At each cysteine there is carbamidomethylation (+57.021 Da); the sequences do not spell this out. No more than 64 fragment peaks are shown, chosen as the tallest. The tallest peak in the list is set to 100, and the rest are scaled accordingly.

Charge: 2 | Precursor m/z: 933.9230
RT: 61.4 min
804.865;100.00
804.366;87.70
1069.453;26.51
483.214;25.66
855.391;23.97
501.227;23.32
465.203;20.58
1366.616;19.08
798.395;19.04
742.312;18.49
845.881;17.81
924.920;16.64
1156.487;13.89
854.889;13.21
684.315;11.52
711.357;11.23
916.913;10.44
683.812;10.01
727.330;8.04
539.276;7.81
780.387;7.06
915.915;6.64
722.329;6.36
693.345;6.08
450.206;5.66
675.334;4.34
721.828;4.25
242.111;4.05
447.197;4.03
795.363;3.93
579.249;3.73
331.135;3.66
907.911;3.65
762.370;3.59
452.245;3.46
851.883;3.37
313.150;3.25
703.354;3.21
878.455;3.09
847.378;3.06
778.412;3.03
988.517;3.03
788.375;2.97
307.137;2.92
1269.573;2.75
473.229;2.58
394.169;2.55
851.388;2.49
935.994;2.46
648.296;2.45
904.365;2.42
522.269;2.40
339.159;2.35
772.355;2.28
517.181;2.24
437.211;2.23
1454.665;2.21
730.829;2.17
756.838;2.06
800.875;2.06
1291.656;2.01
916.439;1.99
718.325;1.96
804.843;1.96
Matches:
* ASTPGSPLSPTEYEHFF, 99%
Precursor mass error: -8.4 ppm | Explained intensity: 81% | Cleavages seen: 12 of 16 | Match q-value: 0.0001 | Precursor neutral mass: 1865.831 Da
Fragment ions: b3-H2O 242.111 | y2 313.150 | b4-H2O 339.159 | y3 450.206 | int PGSPL 452.245 | a6 473.229 | b6-H2O 483.214 | b6 501.227 | int PGSPLS 539.276 | y4 579.249 | y11++ 683.812 | y11++ isotope 684.315 | b8-H2O 693.345 | b8 711.357 | y12-H2O++ 718.325 | y12++ 727.330 | y5 742.312 | b9-H2O 780.387 | y14-H2O++ 795.363 | b9 798.395 | y14++ 804.366 | y14++ isotope 804.865 | y15-H2O++ 845.881 | b16++ 851.388 | b16++ isotope 851.883 | y15++ 854.889 | y15++ isotope 855.391 | precursor-H2O++ 924.920 | y8 1069.453 | y9 1156.487 | y10 1269.573 | y11 1366.616

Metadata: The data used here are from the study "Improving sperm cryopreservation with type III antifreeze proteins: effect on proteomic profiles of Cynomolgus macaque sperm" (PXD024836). Recorded for this sample: organism: Macaca fascicularis; material: sperm. The enzyme used for digestion was trypsin. What were the spectra measured on? timsTOF Pro.